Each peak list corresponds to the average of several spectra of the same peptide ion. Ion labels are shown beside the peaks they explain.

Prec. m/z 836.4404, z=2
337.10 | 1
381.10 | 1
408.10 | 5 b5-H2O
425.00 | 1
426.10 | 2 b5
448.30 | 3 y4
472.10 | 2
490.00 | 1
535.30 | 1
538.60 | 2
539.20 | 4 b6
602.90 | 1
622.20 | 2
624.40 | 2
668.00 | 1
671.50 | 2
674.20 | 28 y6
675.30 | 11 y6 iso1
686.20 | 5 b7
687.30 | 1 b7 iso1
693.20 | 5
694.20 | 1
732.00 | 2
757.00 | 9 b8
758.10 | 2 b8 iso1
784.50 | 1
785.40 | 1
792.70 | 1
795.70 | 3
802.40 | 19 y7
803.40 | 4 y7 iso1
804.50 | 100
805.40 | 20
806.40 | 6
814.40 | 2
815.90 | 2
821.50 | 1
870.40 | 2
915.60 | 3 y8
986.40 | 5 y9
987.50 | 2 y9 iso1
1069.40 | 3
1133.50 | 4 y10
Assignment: Q(pyro)GVSALM(ox)ALKPETATR (strong, 90%)
PTMs: cyclisation to pyroglutamate on Q1 and oxidation on M7
Calculated mass: 1670.8662 Da
Matched intensity: 39%
Bonds covered: 7 of 15

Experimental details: The sample was obtained from Escherichia coli. Fragmentation type: CID. Fragment masses are of low resolution, good to about 0.5 m/z.